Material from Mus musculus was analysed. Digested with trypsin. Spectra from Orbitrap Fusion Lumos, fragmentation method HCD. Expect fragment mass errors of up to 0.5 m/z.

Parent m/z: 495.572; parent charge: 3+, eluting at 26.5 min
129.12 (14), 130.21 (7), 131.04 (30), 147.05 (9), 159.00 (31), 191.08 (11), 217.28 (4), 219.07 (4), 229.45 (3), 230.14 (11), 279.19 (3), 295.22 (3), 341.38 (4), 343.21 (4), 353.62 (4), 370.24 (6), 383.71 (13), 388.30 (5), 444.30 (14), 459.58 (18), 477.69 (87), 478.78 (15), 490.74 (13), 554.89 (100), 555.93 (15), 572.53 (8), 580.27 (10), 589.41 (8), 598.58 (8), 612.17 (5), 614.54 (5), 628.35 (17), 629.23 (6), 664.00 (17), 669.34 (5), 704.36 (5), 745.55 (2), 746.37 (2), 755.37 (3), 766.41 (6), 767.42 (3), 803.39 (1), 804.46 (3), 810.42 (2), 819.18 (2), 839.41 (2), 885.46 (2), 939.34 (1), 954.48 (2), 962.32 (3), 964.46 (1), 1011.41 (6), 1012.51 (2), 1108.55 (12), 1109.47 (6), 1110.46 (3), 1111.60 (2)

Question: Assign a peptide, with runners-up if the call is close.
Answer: SAAFPGDHEETPVK
How sure: secure, 99%

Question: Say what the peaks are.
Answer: {"y1-H2O+": 129.12, "a2+": 131.04, "y1+": 147.05, "b2+": 159.00, "b3+": 230.14, "y3+": 343.21, "y4+": 444.30, "y8++": 477.69, "y10++": 554.89, "y11++": 628.35, "y12++": 664.00, "y7+": 839.41, "y8+": 954.48, "y9+": 1011.41, "y9+ isotope": 1012.51, "y10+": 1108.55, "y10+ isotope": 1109.47}